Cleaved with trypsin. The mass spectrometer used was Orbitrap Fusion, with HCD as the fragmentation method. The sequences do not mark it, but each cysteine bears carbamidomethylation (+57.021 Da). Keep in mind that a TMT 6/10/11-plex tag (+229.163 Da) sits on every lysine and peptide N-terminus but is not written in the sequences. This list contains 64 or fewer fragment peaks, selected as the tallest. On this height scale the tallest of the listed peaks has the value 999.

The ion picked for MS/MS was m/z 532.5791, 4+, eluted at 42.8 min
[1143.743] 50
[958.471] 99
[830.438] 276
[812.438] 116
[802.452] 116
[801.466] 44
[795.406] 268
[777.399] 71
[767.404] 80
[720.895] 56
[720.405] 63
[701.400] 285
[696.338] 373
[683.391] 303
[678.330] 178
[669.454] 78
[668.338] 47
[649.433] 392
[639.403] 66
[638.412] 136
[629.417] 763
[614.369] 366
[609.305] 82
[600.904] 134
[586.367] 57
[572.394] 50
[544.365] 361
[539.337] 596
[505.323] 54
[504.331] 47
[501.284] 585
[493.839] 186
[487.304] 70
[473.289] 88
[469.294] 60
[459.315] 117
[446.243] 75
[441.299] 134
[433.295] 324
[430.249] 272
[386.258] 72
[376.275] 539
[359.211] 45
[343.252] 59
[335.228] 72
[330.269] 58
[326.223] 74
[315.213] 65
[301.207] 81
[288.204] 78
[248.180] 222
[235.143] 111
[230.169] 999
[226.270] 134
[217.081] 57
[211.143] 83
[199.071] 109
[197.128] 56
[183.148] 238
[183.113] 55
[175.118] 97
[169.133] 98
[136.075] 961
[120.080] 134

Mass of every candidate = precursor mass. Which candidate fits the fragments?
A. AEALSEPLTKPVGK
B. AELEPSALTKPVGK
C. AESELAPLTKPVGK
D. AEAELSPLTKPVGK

Final answer: A, AEALSEPLTKPVGK.

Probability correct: 0.99
Marked peaks: 169.133: int(PV-CO) | 183.148: int(PL-CO) | 197.128: int(PV) | 199.071: int(SE-H2O) | 211.143: int(PL) | 217.081: int(SE) | 230.169: cleaved tag | 301.207: b1 | 315.213: y4++ | 376.275: y1 | 430.249: b2 | 433.295: y2 | 441.299: int(TK-H2O) | 459.315: int(TK) | 473.289: a3 | 493.839: y5++ | 501.284: b3 | 544.365: y6++ | 572.394: int(LTK) | 600.904: y7++ | 614.369: b4 | 629.417: y4 | 649.433: y8++ | 683.391: b5-H2O | 701.400: b5 | 802.452: a6 | 812.438: b6-H2O | 830.438: b6